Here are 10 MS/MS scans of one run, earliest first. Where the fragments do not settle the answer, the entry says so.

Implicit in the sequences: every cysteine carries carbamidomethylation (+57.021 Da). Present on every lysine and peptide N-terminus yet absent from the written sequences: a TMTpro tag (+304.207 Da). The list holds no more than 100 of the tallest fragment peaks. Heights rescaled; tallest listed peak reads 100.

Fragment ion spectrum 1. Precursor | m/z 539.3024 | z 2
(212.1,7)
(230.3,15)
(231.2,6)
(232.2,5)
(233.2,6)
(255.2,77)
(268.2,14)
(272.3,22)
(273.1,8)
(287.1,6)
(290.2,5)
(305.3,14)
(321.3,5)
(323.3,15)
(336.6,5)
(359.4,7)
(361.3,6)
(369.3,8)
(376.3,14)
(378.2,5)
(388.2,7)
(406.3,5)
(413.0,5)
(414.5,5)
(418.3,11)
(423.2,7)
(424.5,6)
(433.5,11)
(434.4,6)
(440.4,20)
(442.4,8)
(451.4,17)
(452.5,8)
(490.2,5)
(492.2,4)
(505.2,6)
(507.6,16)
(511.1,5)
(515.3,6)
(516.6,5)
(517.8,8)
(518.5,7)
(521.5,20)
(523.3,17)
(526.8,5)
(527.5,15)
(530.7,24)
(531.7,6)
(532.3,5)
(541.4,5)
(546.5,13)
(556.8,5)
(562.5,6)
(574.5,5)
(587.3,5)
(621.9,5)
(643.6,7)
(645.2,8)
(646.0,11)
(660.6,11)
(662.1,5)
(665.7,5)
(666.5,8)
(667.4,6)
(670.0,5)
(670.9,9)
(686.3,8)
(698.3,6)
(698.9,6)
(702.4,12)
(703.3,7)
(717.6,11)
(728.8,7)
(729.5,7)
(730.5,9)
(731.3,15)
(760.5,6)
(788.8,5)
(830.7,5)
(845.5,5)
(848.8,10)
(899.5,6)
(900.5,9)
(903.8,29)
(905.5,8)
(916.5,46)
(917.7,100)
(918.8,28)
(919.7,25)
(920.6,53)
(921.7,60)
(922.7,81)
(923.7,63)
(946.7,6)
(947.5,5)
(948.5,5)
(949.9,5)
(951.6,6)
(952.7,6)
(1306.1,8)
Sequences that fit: {"AGLNGADR": "probable, 90%"}
Formula: C38[13C]7H77N13[15N]2O15 | Calculated mass: 1076.5899 Da | Intensity explained: 16% | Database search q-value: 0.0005 | Precursor neutral mass: 1076.590 Da
Peak labels:
290.2,y_2
361.3,y_3
418.3,y_4
532.3,y_5
323.3,y_6++
702.4,y_7
376.3,b_1
433.5,b_2
546.5,b_3
660.6,b_4
717.6,b_5
903.8,b_7
272.3,y_2-H2O
515.3,y_5-NH3
530.7,precursor-H2O++
703.3,y_7 isotope

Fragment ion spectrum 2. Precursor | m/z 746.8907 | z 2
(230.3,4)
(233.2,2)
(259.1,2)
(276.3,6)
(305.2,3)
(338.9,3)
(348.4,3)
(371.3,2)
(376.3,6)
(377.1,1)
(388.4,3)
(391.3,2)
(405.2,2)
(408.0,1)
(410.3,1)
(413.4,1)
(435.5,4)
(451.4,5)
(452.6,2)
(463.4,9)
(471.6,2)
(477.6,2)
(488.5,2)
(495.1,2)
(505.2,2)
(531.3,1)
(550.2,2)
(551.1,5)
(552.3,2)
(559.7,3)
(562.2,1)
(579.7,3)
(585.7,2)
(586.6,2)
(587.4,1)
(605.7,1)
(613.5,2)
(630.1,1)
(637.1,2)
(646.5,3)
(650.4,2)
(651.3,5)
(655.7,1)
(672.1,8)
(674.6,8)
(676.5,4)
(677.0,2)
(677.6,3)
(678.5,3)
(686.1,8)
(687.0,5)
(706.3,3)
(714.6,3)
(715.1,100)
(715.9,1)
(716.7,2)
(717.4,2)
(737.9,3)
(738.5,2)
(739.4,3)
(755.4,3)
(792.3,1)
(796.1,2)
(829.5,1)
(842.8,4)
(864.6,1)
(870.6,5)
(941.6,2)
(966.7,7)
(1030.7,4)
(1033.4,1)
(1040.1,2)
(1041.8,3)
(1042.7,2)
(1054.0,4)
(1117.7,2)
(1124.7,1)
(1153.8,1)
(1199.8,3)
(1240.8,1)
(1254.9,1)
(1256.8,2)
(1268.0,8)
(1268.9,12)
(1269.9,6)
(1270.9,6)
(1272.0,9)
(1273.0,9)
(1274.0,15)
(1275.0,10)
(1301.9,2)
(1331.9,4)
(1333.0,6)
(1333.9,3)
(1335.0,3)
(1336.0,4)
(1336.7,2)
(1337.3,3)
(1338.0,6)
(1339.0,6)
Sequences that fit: {"ASPNPVAM[Oxidation]ETR": "probable, 90%"}
Formula: C56[13C]7H106N16[15N]2O21S | Calculated mass: 1491.7676 Da | Intensity explained: 11% | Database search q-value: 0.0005 | Precursor neutral mass: 1491.767 Da
Peak labels:
276.3,y_2
1030.7,y_9
376.3,b_1
463.4,b_2
674.6,b_4
870.6,b_6
1199.8,b_9-H2O
348.4,a_1
646.5,a_4
737.9,precursor-H2O++

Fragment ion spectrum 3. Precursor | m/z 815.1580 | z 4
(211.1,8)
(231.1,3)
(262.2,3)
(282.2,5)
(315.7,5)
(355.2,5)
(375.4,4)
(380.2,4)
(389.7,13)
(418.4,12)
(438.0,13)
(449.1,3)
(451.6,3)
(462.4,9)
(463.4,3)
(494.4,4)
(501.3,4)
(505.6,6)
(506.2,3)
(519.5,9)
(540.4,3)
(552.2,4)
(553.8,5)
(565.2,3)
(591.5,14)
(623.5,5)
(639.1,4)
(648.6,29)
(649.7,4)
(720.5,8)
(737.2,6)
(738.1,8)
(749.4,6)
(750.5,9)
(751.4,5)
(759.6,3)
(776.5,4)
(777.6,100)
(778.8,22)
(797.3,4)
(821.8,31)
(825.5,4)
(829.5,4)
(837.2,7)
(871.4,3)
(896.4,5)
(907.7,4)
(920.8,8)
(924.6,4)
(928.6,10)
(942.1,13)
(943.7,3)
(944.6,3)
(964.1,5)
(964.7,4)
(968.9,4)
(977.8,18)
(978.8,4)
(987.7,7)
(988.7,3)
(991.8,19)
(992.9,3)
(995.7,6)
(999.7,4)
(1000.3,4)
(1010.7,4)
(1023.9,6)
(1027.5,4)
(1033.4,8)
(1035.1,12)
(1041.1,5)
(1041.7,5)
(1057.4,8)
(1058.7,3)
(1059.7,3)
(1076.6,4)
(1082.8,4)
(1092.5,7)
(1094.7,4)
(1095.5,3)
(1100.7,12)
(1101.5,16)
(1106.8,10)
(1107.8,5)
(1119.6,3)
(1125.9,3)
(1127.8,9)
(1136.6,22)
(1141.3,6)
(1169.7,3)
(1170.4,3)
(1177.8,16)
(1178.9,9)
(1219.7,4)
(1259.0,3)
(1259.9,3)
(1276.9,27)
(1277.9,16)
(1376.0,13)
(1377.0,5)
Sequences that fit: {"LTEEPLASDAANDNHVVAEGVTEESLSR": "secure, 99%"}
Formula: C130[13C]7H222N36[15N]2O53 | Calculated mass: 3256.6020 Da | Intensity explained: 63% | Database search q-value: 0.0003 | Precursor neutral mass: 3256.603 Da
Peak labels:
262.2,y_2
375.4,y_3
462.4,y_4
591.5,y_5
720.5,y_6
821.8,y_7
920.8,y_8
977.8,y_9
1106.8,y_10
1177.8,y_11
1276.9,y_12
1376.0,y_13
928.6,y_17++
964.1,y_18++
999.7,y_19++
1057.4,y_20++
1100.7,y_21++
418.4,b_1
519.5,b_2
648.6,b_3
777.6,b_4
389.7,b_4++
438.0,b_5++
987.7,b_6
1058.7,b_7
942.1,b_15++
991.8,b_16++
1141.3,b_19++
1169.7,b_20++
1127.8,b_8-H2O or y_22-NH3++
463.4,y_4 isotope
649.7,b_3 isotope
778.8,b_4 isotope
978.8,y_9 isotope
988.7,b_6 isotope
1107.8,y_10 isotope
1178.9,y_11 isotope
1277.9,y_12 isotope
1377.0,y_13 isotope

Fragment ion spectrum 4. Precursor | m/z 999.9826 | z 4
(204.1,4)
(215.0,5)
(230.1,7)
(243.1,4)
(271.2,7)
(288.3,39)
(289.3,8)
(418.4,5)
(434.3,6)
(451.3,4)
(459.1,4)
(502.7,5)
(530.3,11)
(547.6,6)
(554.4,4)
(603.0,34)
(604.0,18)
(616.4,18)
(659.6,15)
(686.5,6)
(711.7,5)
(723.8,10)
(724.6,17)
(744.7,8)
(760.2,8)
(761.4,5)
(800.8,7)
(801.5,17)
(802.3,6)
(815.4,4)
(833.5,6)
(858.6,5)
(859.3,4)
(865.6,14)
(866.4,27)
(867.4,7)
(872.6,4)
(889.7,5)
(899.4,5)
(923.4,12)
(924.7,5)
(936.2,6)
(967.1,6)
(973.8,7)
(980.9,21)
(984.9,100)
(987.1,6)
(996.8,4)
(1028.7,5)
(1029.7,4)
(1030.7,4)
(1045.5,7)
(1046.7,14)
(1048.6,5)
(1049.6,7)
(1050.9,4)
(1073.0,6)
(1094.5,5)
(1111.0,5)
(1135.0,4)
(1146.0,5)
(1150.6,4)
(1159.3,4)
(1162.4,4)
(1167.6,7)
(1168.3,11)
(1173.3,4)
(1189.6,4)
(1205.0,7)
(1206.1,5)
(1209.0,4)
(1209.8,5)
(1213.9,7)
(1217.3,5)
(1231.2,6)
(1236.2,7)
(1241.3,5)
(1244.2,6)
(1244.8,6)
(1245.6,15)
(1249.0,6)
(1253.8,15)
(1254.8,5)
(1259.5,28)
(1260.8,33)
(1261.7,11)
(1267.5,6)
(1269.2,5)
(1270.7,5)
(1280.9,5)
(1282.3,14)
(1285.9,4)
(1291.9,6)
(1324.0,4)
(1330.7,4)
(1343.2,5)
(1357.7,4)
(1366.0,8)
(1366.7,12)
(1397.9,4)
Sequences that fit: {"ELRETVGDLEAM[Oxidation]NEMNDELQENARETELELR": "uncertain, 45%", "ELRETVGDLEAMNEM[Oxidation]NDELQENARETELELR": "uncertain, 45%"}
Precursor neutral mass: 3995.901 Da
Peak labels (first sequence):
288.3,y_2
530.3,y_4
744.7,y_12++
865.6,y_14++
923.4,y_15++
434.3,b_1
547.6,b_2
603.0,b_8++
686.5,b_3-NH3
659.6,y_5 or b_9++

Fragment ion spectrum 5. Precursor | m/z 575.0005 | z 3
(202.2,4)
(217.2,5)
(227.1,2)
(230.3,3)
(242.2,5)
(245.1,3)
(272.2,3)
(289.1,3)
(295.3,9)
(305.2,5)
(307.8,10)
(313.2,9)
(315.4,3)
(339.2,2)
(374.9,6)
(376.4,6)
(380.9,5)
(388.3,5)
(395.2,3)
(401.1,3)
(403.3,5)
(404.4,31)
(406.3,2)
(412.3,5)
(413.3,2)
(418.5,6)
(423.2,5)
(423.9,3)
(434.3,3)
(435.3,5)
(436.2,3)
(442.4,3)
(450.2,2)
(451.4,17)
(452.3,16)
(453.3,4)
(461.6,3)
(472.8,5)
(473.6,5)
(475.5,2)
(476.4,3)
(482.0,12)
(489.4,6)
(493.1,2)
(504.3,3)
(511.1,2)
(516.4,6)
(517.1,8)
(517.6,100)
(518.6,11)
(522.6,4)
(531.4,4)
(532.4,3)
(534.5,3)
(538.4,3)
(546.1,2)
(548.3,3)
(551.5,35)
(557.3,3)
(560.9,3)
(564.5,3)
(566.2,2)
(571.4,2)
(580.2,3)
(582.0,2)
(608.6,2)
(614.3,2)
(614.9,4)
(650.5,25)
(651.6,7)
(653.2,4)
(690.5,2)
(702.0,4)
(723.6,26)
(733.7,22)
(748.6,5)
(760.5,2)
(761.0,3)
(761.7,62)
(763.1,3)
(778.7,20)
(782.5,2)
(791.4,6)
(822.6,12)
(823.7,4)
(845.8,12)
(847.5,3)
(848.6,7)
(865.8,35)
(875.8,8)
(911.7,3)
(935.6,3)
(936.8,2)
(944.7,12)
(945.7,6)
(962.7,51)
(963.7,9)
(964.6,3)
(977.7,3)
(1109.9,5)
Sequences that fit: {"VLPFPSQVVYNR": "secure, 99%"}
Formula: C75[13C]7H128N18[15N]2O20 | Calculated mass: 1721.9789 Da | Intensity explained: 52% | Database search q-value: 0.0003 | Precursor neutral mass: 1721.980 Da
Peak labels:
551.5,y_4
650.5,y_5
778.7,y_6
865.8,y_7
962.7,y_8
482.0,y_8++
404.4,b_1
517.6,b_2
761.7,b_4
944.7,y_8-H2O
733.7,a_4
518.6,b_2 isotope
651.6,y_5 isotope
963.7,y_8 isotope

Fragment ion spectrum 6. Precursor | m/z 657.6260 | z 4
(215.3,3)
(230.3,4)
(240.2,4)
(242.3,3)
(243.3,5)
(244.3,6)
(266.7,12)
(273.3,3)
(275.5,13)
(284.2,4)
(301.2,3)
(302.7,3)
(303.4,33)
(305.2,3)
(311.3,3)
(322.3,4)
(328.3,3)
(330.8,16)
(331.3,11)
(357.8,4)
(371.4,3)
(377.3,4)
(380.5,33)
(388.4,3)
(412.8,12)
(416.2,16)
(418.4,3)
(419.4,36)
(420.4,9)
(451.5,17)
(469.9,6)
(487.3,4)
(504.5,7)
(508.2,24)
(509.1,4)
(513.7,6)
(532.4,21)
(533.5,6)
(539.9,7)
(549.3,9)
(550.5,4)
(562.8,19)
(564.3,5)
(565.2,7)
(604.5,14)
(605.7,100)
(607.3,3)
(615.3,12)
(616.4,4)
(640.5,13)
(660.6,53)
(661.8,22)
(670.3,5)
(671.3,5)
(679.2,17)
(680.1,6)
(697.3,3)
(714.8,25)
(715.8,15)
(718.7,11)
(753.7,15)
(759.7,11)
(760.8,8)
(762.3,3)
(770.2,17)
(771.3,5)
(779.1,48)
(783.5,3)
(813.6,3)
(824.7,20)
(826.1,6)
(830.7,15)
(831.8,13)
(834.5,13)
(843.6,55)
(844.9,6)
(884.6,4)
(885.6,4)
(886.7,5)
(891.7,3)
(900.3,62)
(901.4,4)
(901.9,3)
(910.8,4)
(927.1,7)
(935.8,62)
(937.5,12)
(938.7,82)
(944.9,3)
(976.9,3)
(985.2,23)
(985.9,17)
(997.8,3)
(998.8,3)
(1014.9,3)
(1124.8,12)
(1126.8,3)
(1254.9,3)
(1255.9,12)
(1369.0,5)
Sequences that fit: {"NLQVALEQAQTILTSPEVGRR": "secure, 99%"}
Formula: C107[13C]7H196N32[15N]2O36 | Calculated mass: 2626.4727 Da | Intensity explained: 24% | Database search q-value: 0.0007 | Precursor neutral mass: 2626.475 Da
Peak labels:
331.3,y_2
388.4,y_3
451.5,y_8++
615.3,y_11++
679.2,y_12++
714.8,y_13++
419.4,b_1
532.4,b_2
266.7,b_2++
660.6,b_3
759.7,b_4
380.5,b_4++
830.7,b_5
813.6,b_5-NH3
504.5,a_2
420.4,b_1 isotope
533.5,b_2 isotope
661.8,b_3 isotope

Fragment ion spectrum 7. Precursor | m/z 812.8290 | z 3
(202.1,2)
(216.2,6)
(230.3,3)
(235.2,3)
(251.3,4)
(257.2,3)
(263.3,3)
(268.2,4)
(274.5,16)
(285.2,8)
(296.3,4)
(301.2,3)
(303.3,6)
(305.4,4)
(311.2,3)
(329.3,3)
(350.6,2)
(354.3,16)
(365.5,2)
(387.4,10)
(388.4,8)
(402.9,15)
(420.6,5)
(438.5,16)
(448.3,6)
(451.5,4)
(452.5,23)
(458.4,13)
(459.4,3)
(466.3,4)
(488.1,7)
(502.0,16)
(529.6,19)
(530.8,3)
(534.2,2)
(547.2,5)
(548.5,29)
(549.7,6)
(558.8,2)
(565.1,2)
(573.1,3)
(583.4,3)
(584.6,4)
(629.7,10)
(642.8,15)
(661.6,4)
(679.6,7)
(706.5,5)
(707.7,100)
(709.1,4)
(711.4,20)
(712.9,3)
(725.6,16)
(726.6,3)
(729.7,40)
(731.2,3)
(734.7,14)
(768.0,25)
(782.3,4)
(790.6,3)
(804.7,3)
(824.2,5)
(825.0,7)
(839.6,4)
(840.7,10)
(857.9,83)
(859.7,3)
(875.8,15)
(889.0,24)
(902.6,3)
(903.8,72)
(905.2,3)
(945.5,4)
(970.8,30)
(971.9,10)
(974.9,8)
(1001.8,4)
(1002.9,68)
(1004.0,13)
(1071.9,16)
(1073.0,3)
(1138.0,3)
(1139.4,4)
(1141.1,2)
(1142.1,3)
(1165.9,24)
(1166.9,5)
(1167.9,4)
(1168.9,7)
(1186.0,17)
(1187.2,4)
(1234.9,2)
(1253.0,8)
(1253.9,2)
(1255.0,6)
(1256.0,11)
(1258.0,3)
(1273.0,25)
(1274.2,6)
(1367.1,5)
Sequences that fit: {"GLVREDAVLYLLEIPK": "probable, 95%"}
Formula: C101[13C]14H192N22[15N]4O30 | Calculated mass: 2435.4649 Da | Intensity explained: 15% | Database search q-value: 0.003 | Precursor neutral mass: 2435.465 Da
Peak labels:
451.5,y_1
548.5,y_2
790.6,y_4
903.8,y_5
452.5,y_5++
629.7,b_9++
711.4,b_10++
824.2,b_12++

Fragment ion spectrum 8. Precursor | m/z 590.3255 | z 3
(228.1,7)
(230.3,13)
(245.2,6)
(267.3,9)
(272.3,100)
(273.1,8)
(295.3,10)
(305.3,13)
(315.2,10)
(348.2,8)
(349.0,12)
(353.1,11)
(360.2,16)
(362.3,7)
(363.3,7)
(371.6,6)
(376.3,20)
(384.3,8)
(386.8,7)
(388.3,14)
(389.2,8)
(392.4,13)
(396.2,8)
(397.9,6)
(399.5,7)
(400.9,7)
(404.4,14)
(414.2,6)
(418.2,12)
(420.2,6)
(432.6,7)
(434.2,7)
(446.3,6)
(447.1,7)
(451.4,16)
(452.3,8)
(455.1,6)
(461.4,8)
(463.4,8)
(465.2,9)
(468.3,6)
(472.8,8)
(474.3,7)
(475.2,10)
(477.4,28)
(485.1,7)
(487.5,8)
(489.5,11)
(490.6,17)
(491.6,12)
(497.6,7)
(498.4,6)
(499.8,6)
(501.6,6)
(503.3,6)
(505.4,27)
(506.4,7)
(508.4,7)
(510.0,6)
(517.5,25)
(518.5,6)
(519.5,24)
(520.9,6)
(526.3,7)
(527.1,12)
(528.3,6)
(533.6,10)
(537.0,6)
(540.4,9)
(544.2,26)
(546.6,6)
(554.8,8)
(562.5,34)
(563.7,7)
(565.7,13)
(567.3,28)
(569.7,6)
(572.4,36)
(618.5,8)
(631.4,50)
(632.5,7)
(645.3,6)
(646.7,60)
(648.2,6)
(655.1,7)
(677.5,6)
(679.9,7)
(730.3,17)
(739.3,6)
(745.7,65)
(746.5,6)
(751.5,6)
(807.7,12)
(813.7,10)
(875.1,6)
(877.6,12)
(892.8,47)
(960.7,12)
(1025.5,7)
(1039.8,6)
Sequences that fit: {"VLEVFFVPM[Oxidation]DPR": "secure, 99%"}
Formula: C77[13C]7H130N16[15N]2O21S | Calculated mass: 1767.9554 Da | Intensity explained: 35% | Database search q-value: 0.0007 | Precursor neutral mass: 1767.955 Da
Peak labels:
272.3,y_2
631.4,y_5
730.3,y_6
877.6,y_7
562.5,y_9++
404.4,b_1
517.5,b_2
646.7,b_3
745.7,b_4
892.8,b_5
1039.8,b_6
489.5,a_2
518.5,b_2 isotope
632.5,y_5 isotope

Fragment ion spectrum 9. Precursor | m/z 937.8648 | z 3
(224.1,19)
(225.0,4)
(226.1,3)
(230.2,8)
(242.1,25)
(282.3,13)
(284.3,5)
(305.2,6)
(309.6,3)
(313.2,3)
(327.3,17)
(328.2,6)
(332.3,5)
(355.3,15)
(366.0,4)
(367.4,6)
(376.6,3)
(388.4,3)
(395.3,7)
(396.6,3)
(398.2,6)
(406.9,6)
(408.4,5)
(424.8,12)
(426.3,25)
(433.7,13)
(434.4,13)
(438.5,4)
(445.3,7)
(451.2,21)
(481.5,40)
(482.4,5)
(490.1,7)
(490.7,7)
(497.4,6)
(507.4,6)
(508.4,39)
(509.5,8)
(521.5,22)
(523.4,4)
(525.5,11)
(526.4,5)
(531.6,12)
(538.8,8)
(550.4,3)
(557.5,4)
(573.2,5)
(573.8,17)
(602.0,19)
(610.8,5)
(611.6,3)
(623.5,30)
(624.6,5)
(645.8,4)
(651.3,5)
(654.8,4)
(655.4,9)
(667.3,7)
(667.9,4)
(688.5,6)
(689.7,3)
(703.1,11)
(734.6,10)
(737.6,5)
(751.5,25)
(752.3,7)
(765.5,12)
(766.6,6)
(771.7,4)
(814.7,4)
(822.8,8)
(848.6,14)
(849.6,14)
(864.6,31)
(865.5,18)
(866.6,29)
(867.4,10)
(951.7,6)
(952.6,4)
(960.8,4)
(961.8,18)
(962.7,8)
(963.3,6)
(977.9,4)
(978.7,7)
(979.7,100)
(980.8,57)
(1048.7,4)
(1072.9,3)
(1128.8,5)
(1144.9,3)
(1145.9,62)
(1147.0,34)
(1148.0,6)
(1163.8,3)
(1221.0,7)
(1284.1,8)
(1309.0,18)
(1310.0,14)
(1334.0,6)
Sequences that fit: {"ESPFTLPSGLAVYPAILQDGK": "secure, 99%"}
Formula: C118[13C]14H209N25[15N]4O37 | Calculated mass: 2810.5715 Da | Intensity explained: 50% | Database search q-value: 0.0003 | Precursor neutral mass: 2810.573 Da
Peak labels:
508.4,y_2
623.5,y_3
751.5,y_4
864.6,y_5
1048.7,y_7
1145.9,y_8
1309.0,y_9
434.4,b_1
521.5,b_2
765.5,b_4
866.6,b_5
979.7,b_6
1163.8,b_8
1334.0,b_10
703.1,b_11++
1128.8,y_8-NH3
848.6,b_5-H2O
509.5,y_2 isotope
624.6,y_3 isotope
752.3,y_4 isotope
766.6,b_4 isotope
865.5,y_5 isotope
867.4,b_5 isotope
980.8,b_6 isotope
1147.0,y_8 isotope
1310.0,y_9 isotope

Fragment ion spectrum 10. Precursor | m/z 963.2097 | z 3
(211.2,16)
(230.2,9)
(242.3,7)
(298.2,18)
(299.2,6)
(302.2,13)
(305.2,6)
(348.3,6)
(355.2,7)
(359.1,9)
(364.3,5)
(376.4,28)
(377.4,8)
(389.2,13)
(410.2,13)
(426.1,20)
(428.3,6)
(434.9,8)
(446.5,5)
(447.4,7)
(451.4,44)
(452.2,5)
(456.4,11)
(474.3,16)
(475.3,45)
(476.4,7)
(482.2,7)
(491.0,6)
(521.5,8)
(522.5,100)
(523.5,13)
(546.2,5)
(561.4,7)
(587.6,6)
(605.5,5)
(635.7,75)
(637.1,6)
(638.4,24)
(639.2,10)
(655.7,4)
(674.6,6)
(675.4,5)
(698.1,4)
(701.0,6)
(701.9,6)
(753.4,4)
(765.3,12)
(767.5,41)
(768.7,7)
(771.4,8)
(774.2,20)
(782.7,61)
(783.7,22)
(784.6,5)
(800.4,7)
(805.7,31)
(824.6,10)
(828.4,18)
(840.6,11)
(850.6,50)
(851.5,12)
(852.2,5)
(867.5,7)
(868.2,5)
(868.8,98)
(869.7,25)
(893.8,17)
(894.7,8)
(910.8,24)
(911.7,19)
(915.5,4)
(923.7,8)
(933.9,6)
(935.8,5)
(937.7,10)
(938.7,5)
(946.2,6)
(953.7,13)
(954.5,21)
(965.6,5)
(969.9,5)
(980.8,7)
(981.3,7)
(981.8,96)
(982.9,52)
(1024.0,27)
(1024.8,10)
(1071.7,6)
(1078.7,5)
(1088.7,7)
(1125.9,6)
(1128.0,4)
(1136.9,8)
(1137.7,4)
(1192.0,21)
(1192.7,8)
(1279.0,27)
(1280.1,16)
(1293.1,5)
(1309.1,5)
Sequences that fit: {"AVYETIPLSPGM[Oxidation]GDLLQFIAK": "secure, 98%"}
Formula: C121[13C]14H217N25[15N]4O37S | Calculated mass: 2886.6062 Da | Intensity explained: 66% | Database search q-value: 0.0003 | Precursor neutral mass: 2886.607 Da
Peak labels:
451.4,y_1
522.5,y_2
635.7,y_3
782.7,y_4
910.8,y_5
1024.0,y_6
1136.9,y_7
1309.1,y_9
805.7,y_12++
954.5,y_15++
1125.9,y_18++
376.4,b_1
475.3,b_2
638.4,b_3
767.5,b_4
868.8,b_5
981.8,b_6
1078.7,b_7
1192.0,b_8
1279.0,b_9
893.8,y_5-NH3
850.6,b_5-H2O
377.4,b_1 isotope
452.2,y_1 isotope
476.4,b_2 isotope
523.5,y_2 isotope
639.2,b_3 isotope
783.7,y_4 isotope
851.5,b_5-H2O isotope
869.7,b_5 isotope
894.7,y_5-NH3 isotope
982.9,b_6 isotope
1137.7,y_7 isotope
1280.1,b_9 isotope

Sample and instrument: Biological source: Mus musculus. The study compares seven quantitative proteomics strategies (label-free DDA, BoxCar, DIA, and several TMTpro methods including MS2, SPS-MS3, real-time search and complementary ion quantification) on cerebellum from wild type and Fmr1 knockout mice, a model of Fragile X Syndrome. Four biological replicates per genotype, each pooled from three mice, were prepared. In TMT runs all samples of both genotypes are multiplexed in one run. Cryopulverized cerebellum lysed by sonication, DTT/CAA, SP3 cleanup and on-bead Trypsin/LysC digestion; TMTpro labeling and high pH reverse phase fractionation; EASY-nLC 1200, 50 cm EASY-Spray column, Orbitrap Eclipse with MS2, SPS-MS3 or RTS-MS3 acquisition. Peptides were produced with trypsin as the protease. MS2 spectra: HCD, acquired on Orbitrap Eclipse. Low-resolution MS/MS; allow 0.5 m/z on fragment masses.